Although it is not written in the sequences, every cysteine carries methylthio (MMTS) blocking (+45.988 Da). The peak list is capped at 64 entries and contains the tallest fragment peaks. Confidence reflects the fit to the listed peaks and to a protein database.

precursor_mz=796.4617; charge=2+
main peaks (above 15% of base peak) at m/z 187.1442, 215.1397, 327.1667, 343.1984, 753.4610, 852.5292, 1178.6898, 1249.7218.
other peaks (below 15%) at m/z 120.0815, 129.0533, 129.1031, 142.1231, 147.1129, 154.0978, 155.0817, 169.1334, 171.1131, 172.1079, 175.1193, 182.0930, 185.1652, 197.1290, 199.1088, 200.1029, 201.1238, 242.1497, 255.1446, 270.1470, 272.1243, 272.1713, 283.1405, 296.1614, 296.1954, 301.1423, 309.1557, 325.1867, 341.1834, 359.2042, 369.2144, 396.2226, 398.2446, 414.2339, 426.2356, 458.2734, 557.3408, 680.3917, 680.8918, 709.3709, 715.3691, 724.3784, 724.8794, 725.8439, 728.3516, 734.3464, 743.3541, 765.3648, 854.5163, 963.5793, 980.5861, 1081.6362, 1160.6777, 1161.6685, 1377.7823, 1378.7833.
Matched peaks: y11 = 1178.6898, y7 = 753.4610, a2 = 187.1442, b3 = 343.1984, y12 = 1249.7218, int. PTQ = 327.1667, y8 = 852.5292, b2 = 215.1397, int. QA = 200.1029, int. PTQ-H2O = 309.1557, int. QA-CO = 172.1079, y3 = 359.2042, y10 = 1081.6362, y9 = 980.5861, int. PTQV = 426.2356, b4 = 414.2339, y13 isotope = 1378.7833, y13 = 1377.7823, y4 = 458.2734, y5 = 557.3408, y1 = 175.1193, int. IQ = 242.1497, y2 = 272.1713, y11-NH3 = 1161.6685, int. VPV = 296.1954, y13-H2O^2+ isotope = 680.8918, y11-H2O = 1160.6777, b2-H2O = 197.1290, b3-H2O = 325.1867, int. PT = 199.1088, y13-H2O^2+ = 680.3917, int. PT-CO = 171.1131, b4-H2O = 396.2226, y2-NH3 = 255.1446, int. APT = 270.1470
Best match: TIQAPTQVPVVVSPR (almost certain)
Modified residues: none; Chemical formula: C71H122N20O21; Matched intensity: 81%; Protein match: ETS-related transcription factor Elf-1 (ELF1, P32519); Neutral mass: 1590.909 Da; Stretches of unproven order: T1-I2, P9-V10

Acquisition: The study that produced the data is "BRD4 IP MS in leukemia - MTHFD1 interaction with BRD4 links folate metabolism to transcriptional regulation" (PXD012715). The analysed material came from Homo sapiens. Experimental condition: material: nuclear extract of leukemia cells; extract: BRD4 immunopurification, on-bead digest. The proteins underwent trypsin digestion. Which instrument and fragmentation? Q Exactive and HCD.